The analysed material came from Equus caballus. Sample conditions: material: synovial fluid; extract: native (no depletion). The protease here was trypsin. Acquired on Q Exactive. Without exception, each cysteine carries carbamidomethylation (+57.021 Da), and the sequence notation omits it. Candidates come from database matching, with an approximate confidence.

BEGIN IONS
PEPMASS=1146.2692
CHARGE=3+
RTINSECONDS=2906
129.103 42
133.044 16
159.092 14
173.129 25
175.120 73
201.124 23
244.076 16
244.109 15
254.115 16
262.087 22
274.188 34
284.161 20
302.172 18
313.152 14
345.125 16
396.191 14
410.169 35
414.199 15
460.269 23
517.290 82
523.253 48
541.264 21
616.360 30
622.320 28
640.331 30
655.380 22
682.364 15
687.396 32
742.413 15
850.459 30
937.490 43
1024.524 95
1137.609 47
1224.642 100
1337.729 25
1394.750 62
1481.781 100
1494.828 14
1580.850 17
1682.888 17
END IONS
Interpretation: ESGPGLVKPSQTLSLTCTVSGLSLSSYAVGWVR, 75%; alternatively another sequence or form, 25%
Peak labels: y1 at 175.120 | y2 at 274.188 | y3 at 460.269 | y4 at 517.290 | y5 at 616.360 | y6 at 687.396 | y7 at 850.459 | y8 at 937.490 | y9 at 1024.524 | y10 at 1137.609 | y11 at 1224.642 | y12 at 1337.729 | y13 at 1394.750 | y14 at 1481.781 | y15 at 1580.850 | b6 at 541.264 | b7 at 640.331 | b15 at 1494.828 | b5-H2O at 410.169 | b6-H2O at 523.253 | b7-H2O at 622.320 | b14-H2O^2+ at 682.364 | LS-CO internal at 173.129 | LS internal at 201.124 | TC-H2O internal at 244.076 | GW internal at 244.109 | TC internal at 262.087 | TLS-H2O internal at 284.161 | TLS internal at 302.172 | PSQ internal at 313.152 | PSQT internal at 414.199 | imm. C(cam) at 133.044 | imm. W at 159.092